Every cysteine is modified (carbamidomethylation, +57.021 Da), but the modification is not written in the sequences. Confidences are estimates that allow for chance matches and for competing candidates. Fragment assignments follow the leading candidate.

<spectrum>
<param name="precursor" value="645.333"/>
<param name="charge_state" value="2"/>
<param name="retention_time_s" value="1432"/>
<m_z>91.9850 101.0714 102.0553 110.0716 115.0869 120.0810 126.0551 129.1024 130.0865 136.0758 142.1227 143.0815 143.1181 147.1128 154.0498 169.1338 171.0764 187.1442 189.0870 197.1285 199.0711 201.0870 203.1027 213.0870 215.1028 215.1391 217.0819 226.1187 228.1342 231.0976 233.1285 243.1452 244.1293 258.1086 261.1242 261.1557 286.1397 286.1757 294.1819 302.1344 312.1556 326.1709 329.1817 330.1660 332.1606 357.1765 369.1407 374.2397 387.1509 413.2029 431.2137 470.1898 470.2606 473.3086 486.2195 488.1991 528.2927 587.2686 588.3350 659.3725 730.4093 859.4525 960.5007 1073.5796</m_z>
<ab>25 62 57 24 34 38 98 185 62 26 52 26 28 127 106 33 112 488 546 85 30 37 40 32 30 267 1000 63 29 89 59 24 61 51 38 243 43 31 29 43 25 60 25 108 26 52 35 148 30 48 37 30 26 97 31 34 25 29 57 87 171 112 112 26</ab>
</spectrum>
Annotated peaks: 147.1128 y1 +K; 261.1557 y2 +N; 374.2397 y3 +L; 473.3086 y4 +V; 588.3350 y5 +D; 659.3725 y6 +A; 730.4093 y7 +A; 859.4525 y8 +E; 960.5007 y9 +T; 1073.5796 y10 +L; 217.0819 b2 +SE; 330.1660 b3 +L; 431.2137 b4 +T; 129.1024 y1-H2O; 130.0865 y1-NH3; 243.1452 y2-H2O; 244.1293 y2-NH3; 528.2927 y10-H2O^2+; 199.0711 b2-H2O; 312.1556 b3-H2O; 413.2029 b4-H2O; 189.0870 a2; 115.0869 AA-CO internal; 143.0815 AA internal; 187.1442 LT-CO internal; 197.1285 LT-H2O internal; 201.0870 EA internal; 203.1027 TE-CO internal; 213.0870 TE-H2O internal; 215.1028 DV internal; 215.1391 LT internal; 228.1342 LN internal; 231.0976 TE internal; 258.1086 AAD internal; 286.1397 ADV internal; 302.1344 TEA internal; 357.1765 AADV internal; 387.1509 EAAD internal; 102.0553 immonium E
Interpretation: SELTEAADVLNK [0.99]
PTMs: none
Cleavages seen: 10 of 11
Organism: Vibrio anguillarum
Measured neutral mass: 1288.651 Da

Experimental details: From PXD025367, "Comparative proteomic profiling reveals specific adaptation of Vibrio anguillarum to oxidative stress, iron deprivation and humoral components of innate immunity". Source species: Vibrio anguillarum. Proteolysis: trypsin. Spectra were acquired by HCD fragmentation; the instrument was Q Exactive.